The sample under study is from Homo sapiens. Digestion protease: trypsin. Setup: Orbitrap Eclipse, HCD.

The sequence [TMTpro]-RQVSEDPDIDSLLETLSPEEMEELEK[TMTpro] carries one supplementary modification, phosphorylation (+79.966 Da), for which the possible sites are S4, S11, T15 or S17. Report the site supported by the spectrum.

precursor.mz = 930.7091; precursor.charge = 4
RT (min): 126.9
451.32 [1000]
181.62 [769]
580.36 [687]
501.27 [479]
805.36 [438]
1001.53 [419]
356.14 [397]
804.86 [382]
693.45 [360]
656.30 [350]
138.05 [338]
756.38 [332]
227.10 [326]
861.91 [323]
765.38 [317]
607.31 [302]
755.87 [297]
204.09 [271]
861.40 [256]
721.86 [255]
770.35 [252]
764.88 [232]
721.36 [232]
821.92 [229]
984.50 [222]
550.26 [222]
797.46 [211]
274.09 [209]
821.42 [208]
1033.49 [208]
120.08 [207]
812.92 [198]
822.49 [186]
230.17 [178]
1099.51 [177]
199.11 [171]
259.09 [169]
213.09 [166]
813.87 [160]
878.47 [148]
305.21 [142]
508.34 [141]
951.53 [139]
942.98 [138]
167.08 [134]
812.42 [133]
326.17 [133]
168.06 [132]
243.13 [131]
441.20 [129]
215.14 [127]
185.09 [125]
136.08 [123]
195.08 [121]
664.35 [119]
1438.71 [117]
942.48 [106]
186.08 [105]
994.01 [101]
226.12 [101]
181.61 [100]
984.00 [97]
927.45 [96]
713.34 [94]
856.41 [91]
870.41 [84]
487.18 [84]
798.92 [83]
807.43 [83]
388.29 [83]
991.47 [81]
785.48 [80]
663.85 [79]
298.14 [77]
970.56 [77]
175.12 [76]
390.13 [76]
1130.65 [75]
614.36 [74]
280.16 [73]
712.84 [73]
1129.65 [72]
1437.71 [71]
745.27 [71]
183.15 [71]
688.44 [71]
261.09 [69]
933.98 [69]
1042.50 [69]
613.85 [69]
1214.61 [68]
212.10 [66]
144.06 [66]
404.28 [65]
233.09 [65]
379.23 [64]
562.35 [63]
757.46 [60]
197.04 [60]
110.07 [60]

S4 is the modified position, so the peptide reads [TMTpro]-RQVS[Phospho]EDPDIDSLLETLSPEEMEELEK[TMTpro]. Putting the modification on S4 matches b(6)^2+ at 550.26, b(8)^2+ at 656.30 and b(10)^2+ at 770.35; putting it on S11 does not. The observation of b(6)^2+ at 550.26, b(8)^2+ at 656.30 and b(10)^2+ at 770.35 is consistent with S4 and inconsistent with T15. Evidence: b(6)^2+ at 550.26, b(8)^2+ at 656.30 and b(10)^2+ at 770.35. Fits S4. Does not fit S17.

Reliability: 99%
Assigned peaks: internal SP-H2O (167.08), internal SP (185.09), internal PE-CO (199.11), internal DP (213.09), internal TL (215.14), internal PE (227.10), internal EM-CO (233.09), internal LE (243.13), internal EE (259.09), internal EM (261.09), tag ion (305.21), internal PDI (326.17), internal PEE (356.14), b(4)-H3PO4^2+ (379.23), internal EEM (390.13), internal DPDI (441.20), y(1) (451.32), internal PEEM (487.18), b(6)-H3PO4^2+ (501.27), b(6)^2+ (550.26), y(2)-H2O (562.35), y(2) (580.36), b(8)-H3PO4^2+ (607.31), b(8)^2+ (656.30), b(9)-H3PO4^2+ (663.85), b(9)-H3PO4^2+ isotope (664.35), b(3) (688.44), y(3) (693.45), b(9)^2+ (712.84), b(9)^2+ isotope (713.34), b(10)-H3PO4^2+ (721.36), b(10)-H3PO4^2+ isotope (721.86), internal PEEMEE (745.27), b(4)-H3PO4 (757.46), b(11)-H3PO4^2+ (764.88), b(11)-H3PO4^2+ isotope (765.38), b(10)^2+ (770.35), b(11)-H2O^2+ (804.86), b(11)-H2O^2+ isotope (805.36), b(11)^2+ (813.87), b(12)-H3PO4^2+ (821.42), b(12)-H3PO4^2+ isotope (821.92), y(4) (822.49), b(12)-H2O^2+ (861.40), b(12)-H2O^2+ isotope (861.91), b(12)^2+ (870.41), b(14)-H3PO4^2+ (942.48), b(14)-H3PO4^2+ isotope (942.98), y(5) (951.53), b(14)^2+ (991.47), b(6)-H3PO4 (1001.53), b(6) (1099.51), y(9) (1437.71), y(9) isotope (1438.71)